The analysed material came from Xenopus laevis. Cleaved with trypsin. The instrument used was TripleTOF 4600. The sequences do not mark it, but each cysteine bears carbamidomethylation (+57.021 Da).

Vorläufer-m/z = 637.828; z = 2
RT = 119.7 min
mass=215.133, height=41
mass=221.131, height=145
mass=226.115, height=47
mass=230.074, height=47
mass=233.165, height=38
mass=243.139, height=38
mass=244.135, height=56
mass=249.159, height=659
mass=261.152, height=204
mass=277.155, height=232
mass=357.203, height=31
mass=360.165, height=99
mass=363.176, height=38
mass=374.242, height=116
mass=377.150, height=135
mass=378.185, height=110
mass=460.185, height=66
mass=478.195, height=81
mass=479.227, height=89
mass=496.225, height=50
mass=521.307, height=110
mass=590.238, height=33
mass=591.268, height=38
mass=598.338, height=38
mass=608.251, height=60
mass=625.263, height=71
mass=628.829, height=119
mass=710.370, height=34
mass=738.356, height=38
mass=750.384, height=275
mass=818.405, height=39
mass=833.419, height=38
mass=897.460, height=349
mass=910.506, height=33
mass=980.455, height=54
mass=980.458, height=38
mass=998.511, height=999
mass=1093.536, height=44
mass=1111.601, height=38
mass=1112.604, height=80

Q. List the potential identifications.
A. YLTFNDFINK - 99%

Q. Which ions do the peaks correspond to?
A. 261.152 = y2 | 374.242 = y3 | 521.307 = y4 | 750.384 = y6 | 897.460 = y7 | 998.511 = y8 | 1111.601 = y9 | 277.155 = b2 | 249.159 = a2 | 628.829 = precursor-H2O++ | 377.150 = internal FND | 478.195 = internal TFND